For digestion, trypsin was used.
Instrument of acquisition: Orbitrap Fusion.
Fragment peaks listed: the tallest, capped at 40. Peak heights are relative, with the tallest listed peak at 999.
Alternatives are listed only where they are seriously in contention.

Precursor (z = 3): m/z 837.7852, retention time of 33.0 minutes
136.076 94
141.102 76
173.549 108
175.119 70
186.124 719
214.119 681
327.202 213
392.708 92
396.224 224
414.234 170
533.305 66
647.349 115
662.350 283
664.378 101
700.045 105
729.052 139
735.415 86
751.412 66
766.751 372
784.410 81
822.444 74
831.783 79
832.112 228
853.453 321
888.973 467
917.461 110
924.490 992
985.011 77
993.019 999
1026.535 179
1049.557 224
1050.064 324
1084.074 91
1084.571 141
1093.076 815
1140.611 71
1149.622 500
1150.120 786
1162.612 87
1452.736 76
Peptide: NVLSLHAAPRPTLDELHNASLSR
ID confidence: confident
Modifications: none | Calculated mass: 2510.3354 Da | Precursor mass error: -0.6 ppm | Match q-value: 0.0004 | Precursor neutral mass: 2510.334 Da
Peak identities:
136.076 94 unassigned
141.102 76 unassigned
173.549 108 unassigned
175.119 70 y1
186.124 719 a2
214.119 681 b2
327.202 213 b3
392.708 92 y7²⁺
396.224 224 b4-H2O
414.234 170 b4
533.305 66 y5
647.349 115 y6
662.350 283 unassigned
664.378 101 b6
700.045 105 unassigned
729.052 139 y20³⁺
735.415 86 b7
751.412 66 unassigned
766.751 372 y21³⁺
784.410 81 y7
822.444 74 unassigned
831.783 79 parent-H2O³⁺
832.112 228 parent-NH3³⁺
853.453 321 y15²⁺
888.973 467 y16²⁺
917.461 110 unassigned
924.490 992 y17²⁺
985.011 77 unassigned
993.019 999 y18²⁺
1026.535 179 y9
1049.557 224 y19²⁺
1050.064 324 y19²⁺ 13C
1084.074 91 y20-H2O²⁺
1084.571 141 y20-NH3²⁺
1093.076 815 y20²⁺
1140.611 71 y21-H2O²⁺
1149.622 500 y21²⁺
1150.120 786 y21²⁺ 13C
1162.612 87 unassigned
1452.736 76 y13